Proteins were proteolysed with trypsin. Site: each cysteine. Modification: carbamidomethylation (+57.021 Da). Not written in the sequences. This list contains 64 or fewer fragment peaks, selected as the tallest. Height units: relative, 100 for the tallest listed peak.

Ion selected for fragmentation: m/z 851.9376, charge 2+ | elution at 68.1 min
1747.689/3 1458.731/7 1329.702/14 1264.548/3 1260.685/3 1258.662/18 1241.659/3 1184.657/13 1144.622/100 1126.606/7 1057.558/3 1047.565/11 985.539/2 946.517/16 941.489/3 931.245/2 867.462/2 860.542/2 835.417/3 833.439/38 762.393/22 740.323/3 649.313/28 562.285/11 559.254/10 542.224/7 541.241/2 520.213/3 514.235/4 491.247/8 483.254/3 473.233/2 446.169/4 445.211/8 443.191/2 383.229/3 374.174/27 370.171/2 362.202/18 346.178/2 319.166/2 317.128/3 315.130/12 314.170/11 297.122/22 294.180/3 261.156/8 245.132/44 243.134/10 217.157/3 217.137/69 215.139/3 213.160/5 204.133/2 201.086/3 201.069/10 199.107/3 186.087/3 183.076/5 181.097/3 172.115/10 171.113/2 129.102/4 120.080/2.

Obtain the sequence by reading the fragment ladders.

From precursor m/z 851.9376 and charge 2+, the neutral mass comes to 1701.861 Da.

y series, C-terminal residue first, counted from water plus a proton (19.018):
y2 204.133: +185.115 = a mass that would fit G + K
y3 261.156: +57.023 = G
y4 362.202: +101.046 = T
y5 491.247: +129.045 = E
y6 562.285: +71.038 = A
y7 649.313: +87.028 = S
y8 762.393: +113.080 = L/I
y9 833.439: +71.046 = A
y10 946.517: +113.078 = L/I
y11 1047.565: +101.048 = T
y12 1144.622: +97.057 = P
y13 1258.662: +114.040 = N
y14 1329.702: +71.040 = A
y15 1458.731: +129.029 = E
Mass difference, last y ion to MH+: 244.14 = a mass that would fit F + P, or L/I + M

We read the b series from the N-terminus, starting from a proton (1.007):
b2 245.132: +244.125 = a mass that would fit F + P, or L/I + M
b3 374.174: +129.042 = E
b4 445.211: +71.037 = A
b5 559.254: +114.043 = N

The steps fix (244.125 Da)EANPTLALSAETG(185.115 Da), where a mass stands for residues that they leave open. L is written for L/I.

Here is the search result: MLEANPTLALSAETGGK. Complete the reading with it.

ML accounts for the 244.125 gap (calc. 244.125).
GK accounts for the 185.115 gap (calc. 185.116).
Calculated mass 1701.861 Da; observed 1701.861 Da.

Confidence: firm
Annotation: {"y1-H2O": 129.102, "internal PT-CO": 171.113, "internal PT-H2O": 181.097, "internal EA-H2O": 183.076, "internal AN": 186.087, "internal PT": 199.107, "internal EA": 201.086, "y2": 204.133, "internal TL": 215.139, "a2": 217.137, "internal LE": 243.134, "b2": 245.132, "y3": 261.156, "internal LEA": 314.170, "internal EAN": 315.130, "a3": 346.178, "y4": 362.202, "b3": 374.174, "internal PTLA": 383.229, "b4": 445.211, "y5-H2O": 473.233, "y5": 491.247, "b5-H2O": 541.241, "b5-NH3": 542.224, "b5": 559.254, "y6": 562.285, "y7": 649.313, "b7-NH3": 740.323, "y8": 762.393, "y9": 833.439, "y10": 946.517, "y11": 1047.565, "y12-H2O": 1126.606, "y12": 1144.622, "y13": 1258.662, "y14": 1329.702, "y15": 1458.731}